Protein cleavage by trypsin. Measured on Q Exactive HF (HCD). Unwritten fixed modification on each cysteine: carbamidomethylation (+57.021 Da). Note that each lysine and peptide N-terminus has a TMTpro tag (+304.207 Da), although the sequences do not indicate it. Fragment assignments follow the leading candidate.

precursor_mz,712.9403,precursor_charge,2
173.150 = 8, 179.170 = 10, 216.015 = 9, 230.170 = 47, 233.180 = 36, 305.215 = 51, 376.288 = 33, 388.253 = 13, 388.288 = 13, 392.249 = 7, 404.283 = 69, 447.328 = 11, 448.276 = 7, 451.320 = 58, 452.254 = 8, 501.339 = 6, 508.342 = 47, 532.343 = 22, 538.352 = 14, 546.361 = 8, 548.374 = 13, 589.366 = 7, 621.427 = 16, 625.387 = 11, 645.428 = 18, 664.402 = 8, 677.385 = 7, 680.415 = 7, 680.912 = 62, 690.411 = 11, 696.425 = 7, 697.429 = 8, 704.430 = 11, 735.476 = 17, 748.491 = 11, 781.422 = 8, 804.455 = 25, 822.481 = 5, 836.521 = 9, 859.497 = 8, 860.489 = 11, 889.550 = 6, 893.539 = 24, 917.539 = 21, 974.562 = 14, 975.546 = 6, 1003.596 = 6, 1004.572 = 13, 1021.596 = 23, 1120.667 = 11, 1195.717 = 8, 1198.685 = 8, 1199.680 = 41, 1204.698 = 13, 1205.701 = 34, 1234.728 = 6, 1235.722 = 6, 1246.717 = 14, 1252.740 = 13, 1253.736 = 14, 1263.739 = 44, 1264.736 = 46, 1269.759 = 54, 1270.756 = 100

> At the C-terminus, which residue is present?
Lysine, symbol K.

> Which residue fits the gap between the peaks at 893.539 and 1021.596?
Peak-to-peak difference 128.057; matches glutamine (Q), residue mass 128.059.

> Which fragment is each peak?
404.283  b1
451.320  y1
305.215  tag ion
508.342  y2
376.288  a1
804.455  b5
893.539  y6
1021.596  y7
532.343  b2
917.539  b6
735.476  y4
621.427  y3
974.562  b7
1004.572  y7-NH3
704.430  prec-NH3^2+
690.411  b4
836.521  y5
589.366  b3
1003.596  y7-H2O
889.550  a6

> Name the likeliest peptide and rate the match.
VQGTNLGK
P(correct): 99%

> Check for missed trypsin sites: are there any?
There are none.

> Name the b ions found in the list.
b1, b2, b3, b4, b5, b6 and b7.